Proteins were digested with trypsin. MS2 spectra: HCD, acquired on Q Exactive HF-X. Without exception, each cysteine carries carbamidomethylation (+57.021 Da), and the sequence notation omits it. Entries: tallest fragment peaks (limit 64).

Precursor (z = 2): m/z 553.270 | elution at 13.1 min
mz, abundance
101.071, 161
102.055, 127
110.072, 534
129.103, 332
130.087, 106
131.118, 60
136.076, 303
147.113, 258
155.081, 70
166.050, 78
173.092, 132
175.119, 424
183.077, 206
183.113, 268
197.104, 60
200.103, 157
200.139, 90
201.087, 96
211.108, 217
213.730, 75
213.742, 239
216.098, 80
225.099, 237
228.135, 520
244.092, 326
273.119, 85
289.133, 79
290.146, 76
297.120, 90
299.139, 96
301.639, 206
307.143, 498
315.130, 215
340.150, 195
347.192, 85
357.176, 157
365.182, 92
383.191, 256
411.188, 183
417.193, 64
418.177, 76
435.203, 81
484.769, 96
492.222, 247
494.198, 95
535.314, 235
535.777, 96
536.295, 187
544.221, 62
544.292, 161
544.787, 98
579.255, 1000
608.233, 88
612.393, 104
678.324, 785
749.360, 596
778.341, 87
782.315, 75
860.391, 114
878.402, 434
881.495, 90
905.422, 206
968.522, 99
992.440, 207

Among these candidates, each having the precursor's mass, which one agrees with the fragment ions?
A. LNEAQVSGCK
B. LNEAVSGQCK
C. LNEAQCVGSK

B, that is, LNEAVSGQCK. Matches among the b and y ions: 8 for A, 11 for B and 7 for C.

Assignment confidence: firm
Fragment annotation: 579.255: y5+, 678.324: y6+, 749.360: y7+, 228.135: b2+, 307.143: y2+, 878.402: y8+, 129.103: y1-H2O+, 244.092: int. NE, 147.113: y1+, 492.222: y4+, 211.108: b2-NH3+, 315.130: int. NEA, 992.440: y9+, 183.077: int. EA-H2O, 340.150: b3-NH3+, 411.188: b4-NH3+, 101.071: imm(Q), 357.176: b3+, 173.092: int. EA-CO, 102.055: imm(E), 860.391: y8-H2O+, 130.087: y1-NH3+, 201.087: int. EA, 297.120: int. NEA-H2O, 200.139: a2+, 273.119: int. SGQ, 435.203: y3+, 216.098: int. NE-CO, 289.133: y2-H2O+, 418.177: y3-NH3+, 417.193: y3-H2O+